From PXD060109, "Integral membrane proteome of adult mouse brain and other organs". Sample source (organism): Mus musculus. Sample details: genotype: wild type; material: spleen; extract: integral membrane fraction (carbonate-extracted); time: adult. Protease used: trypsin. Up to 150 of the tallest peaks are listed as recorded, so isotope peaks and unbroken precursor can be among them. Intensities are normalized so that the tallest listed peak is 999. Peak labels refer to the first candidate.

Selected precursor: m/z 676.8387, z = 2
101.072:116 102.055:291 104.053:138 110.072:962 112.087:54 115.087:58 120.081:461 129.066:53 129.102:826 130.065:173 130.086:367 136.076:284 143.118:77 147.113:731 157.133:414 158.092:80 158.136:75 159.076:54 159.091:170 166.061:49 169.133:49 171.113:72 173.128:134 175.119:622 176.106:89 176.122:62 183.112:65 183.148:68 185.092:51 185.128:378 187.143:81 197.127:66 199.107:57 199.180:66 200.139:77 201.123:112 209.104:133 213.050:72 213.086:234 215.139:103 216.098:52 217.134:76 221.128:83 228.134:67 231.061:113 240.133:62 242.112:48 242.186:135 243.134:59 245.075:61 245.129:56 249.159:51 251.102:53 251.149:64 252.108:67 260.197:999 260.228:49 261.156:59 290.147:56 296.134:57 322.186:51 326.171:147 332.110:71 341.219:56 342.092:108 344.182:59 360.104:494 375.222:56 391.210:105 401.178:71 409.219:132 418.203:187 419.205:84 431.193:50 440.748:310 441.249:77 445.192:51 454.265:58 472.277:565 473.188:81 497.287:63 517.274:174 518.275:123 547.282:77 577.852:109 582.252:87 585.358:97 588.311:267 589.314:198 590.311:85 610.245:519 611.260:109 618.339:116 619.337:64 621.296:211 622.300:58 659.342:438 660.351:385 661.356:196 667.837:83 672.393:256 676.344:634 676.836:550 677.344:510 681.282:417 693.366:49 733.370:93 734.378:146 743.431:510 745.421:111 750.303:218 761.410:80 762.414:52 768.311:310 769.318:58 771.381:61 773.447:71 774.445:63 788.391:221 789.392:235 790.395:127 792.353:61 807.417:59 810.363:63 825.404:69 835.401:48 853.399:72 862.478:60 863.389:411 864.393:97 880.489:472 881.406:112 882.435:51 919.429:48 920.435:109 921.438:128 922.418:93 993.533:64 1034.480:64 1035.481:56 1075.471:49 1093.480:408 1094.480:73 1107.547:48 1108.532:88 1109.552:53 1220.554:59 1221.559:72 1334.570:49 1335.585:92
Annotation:
102.06: E immonium
110.07: H immonium
129.10: y1-H2O
130.09: y1-NH3
147.11: y1
159.08: int(AS)
173.13: int(SL-CO)
183.11: int(SL-H2O)
185.09: int(PD-CO)
201.12: int(SL)
209.10: int(HA)
213.05: b2-H2O
213.09: int(PD)
215.14: int(EI-CO)
231.06: b2
242.19: y2-H2O
243.13: int(EI)
245.08: int(DE)
251.15: int(IH)
260.20: y2
296.13: int(HAS)
322.19: int(IHA)
326.17: int(LPD)
332.11: a3
342.09: b3-H2O
360.10: b3
375.22: y3
409.22: int(IHAS)
440.75: y8++
441.25: y8++ isotope
445.19: a4
454.27: y4-H2O
472.28: y4
473.19: b4
497.29: y9++
582.25: a5
585.36: y5
610.25: b5
667.84: p-H2O++
672.39: y6
676.84: p++
677.34: p++ isotope
681.28: b6
743.43: y7
750.30: b7-H2O
768.31: b7
769.32: b7 isotope
853.40: a8
862.48: y8-H2O
863.39: b8-H2O
864.39: b8-H2O isotope
880.49: y8
881.41: b8
1075.47: b10-H2O
1093.48: b10
1094.48: b10 isotope
Candidate peptides:
- [Formyl]-SDEIHASLPDLK (confidence 80%)
- S[Formyl]DEIHASLPDLK (confidence 5%)
Species: Mus musculus